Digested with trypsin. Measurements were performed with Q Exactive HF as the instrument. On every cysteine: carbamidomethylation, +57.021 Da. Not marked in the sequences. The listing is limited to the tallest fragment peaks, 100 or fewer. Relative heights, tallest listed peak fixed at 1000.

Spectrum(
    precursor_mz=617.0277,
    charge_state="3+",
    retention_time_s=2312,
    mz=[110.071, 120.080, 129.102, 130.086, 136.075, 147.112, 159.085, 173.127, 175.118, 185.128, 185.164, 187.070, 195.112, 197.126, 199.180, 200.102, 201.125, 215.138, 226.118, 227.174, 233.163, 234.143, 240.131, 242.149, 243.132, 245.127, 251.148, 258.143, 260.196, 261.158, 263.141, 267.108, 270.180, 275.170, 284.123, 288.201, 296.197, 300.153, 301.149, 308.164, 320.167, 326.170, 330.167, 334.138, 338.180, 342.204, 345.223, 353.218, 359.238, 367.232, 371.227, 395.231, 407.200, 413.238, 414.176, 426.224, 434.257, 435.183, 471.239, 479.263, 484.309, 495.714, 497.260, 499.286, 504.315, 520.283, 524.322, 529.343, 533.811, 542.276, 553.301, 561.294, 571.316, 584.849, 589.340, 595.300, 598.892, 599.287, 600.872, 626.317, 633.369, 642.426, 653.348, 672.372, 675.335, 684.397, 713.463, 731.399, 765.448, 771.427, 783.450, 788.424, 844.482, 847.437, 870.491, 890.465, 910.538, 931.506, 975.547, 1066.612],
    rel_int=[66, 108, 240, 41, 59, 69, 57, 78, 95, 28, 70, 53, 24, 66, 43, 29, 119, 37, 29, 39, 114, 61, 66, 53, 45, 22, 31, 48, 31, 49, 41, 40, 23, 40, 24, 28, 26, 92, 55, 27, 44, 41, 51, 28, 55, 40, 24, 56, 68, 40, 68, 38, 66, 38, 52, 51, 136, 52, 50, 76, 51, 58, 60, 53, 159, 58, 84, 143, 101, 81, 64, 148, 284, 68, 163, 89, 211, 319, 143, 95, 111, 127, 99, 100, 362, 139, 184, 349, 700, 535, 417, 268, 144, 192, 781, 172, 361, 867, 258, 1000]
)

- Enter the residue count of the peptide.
  17 residues long.

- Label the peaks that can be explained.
  y1+ = 147.112 | y2+ = 234.143 | y4+ = 434.257 | y5+ = 571.316 | y6+ = 684.397 | y7+ = 771.427 | y8+ = 870.491 | y10+ = 1066.612 | y10++ = 533.811 | b2+ = 187.070 | b3+ = 300.153 | b4+ = 413.238 | b5+ = 542.276 | b7+ = 783.450 | y1-H2O+ = 129.102 | y1-NH3+ = 130.086 | y5-H2O+ = 553.301 | b4-H2O+ = 395.231 | b6-NH3+ = 653.348 | b7-H2O+ = 765.448 | internal SLH-H2O = 320.167 | internal SLH = 338.180 | internal LEK-H2O = 353.218 | internal LEK = 371.227 | internal LLEK = 484.309 | internal PVVSLH = 633.369 | H immonium = 110.071

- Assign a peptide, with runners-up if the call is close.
  EGLLEKLPVVSLHSISK
Conf.: 0.99
Not ruled out: none close